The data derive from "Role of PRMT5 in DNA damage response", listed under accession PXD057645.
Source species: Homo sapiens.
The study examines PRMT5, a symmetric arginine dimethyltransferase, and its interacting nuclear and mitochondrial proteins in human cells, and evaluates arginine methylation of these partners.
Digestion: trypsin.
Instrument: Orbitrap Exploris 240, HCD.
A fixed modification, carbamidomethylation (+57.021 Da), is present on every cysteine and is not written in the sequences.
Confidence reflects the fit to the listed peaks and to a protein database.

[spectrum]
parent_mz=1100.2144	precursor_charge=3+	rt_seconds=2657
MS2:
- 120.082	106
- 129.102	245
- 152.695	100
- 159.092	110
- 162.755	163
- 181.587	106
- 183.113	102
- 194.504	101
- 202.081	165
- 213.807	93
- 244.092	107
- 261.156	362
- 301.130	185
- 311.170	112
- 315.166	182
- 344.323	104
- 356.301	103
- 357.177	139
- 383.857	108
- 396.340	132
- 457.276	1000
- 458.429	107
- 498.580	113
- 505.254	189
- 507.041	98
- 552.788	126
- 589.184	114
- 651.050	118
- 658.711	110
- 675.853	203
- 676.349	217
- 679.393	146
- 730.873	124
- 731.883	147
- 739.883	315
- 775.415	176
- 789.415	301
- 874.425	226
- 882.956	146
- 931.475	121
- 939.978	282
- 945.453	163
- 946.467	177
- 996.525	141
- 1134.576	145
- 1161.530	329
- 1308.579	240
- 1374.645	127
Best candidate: NSLKVHNESILDQVWNIFSEASNSEPVNK
Assignment confidence: 90%
Formula: C144H224N40O49
Monoisotopic mass: 3297.6266 Da
Mass error: -1.6 ppm
Matched intensity: 61%
Cleavages seen: 12 of 28
Residues the ladder does not order: N1-S2, K4-H6, N7-S9, I10-D12, W15-F18, S19-E20, S22-E25, P26-V27, N28-K29
Fragment ions: y2 261.156; y4 457.276; y8 874.425; y9 945.453; y11 1161.530; b2 202.081; b3 315.166; b6 679.393; b9^2 505.254; b12^2 675.853; b13^2 739.883; b14^2 789.415; y1-18 129.102; b7-18 775.415; b10-18^2 552.788; b13-18^2 730.873; internal-NE 244.092; internal-WN 301.130; internal-PVN 311.170; internal-LDQ 357.177; imm F 120.082; imm W 159.092; b12^2 M+1 676.349